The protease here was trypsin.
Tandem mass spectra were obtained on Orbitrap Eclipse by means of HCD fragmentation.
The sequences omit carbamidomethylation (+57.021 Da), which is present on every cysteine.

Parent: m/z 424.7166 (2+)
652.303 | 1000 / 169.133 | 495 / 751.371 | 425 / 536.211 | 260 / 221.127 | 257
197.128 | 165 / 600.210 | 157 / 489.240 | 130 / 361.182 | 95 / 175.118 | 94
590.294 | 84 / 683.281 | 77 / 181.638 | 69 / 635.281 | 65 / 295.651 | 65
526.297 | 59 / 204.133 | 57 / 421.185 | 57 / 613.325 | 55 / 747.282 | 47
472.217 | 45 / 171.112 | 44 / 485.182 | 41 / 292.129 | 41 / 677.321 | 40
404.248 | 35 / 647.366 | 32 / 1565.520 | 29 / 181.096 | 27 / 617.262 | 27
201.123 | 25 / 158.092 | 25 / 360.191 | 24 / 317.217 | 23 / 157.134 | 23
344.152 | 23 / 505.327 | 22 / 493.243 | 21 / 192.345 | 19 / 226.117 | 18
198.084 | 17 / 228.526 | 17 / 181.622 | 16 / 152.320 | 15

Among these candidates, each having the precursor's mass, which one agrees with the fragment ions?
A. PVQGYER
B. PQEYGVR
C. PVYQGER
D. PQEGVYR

Option C. Totals of matched b and y ions: 4 for A, 3 for B, 7 for C and 3 for D.

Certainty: confident, 99%
Explained peaks:
* 175.118 = y1 +R
* 361.182 = y3 +GE
* 489.240 = y4 +Q
* 652.303 = y5 +Y
* 751.371 = y6 +V
* 197.128 = b2 +PV
* 360.191 = b3 +Y
* 158.092 = y1-NH3
* 344.152 = y3-NH3
* 472.217 = y4-NH3
* 635.281 = y5-NH3
* 169.133 = a2
* 292.129 = int YQ